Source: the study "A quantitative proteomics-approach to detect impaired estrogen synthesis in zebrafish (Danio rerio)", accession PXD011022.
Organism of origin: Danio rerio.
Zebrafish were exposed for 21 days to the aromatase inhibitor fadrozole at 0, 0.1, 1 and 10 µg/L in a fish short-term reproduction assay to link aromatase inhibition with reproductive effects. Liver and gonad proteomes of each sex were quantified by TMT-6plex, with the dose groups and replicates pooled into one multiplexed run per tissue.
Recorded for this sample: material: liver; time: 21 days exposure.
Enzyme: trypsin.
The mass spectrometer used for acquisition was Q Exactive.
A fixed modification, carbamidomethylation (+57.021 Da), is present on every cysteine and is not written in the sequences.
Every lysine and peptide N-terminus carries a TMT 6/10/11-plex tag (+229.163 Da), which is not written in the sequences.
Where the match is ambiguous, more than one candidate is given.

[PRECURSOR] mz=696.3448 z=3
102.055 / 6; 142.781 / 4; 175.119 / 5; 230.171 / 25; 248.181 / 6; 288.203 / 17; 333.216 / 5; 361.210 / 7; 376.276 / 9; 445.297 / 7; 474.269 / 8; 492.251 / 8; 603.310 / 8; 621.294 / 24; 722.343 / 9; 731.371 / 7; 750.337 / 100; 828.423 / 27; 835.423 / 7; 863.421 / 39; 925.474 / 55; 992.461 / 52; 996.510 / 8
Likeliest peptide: MMEEIEVAPPQEGEIR
Chance of being right: 0.99
PTMs: only the fixed ones | Chemical formula: C86[13C]4H148N21[15N]O30S2 | Share of listed intensity explained: 94% | From protein: Alcohol dehydrogenase 8a (adh8a, Q6P0S5) | Position in protein: 23-38 | Protein's organism: Danio rerio | Neutral mass: 2086.013 Da
Annotated peaks: 102.06 (immonium E), 175.12 (y1), 230.17 (cleaved tag), 288.20 (y2), 333.22 (a1), 361.21 (b1), 474.27 (y4), 492.25 (b2), 603.31 (y5), 621.29 (b3), 722.34 (a4), 731.37 (y6), 750.34 (b4), 828.42 (y7), 835.42 (a5), 863.42 (b5), 925.47 (y8), 992.46 (b6), 996.51 (y9)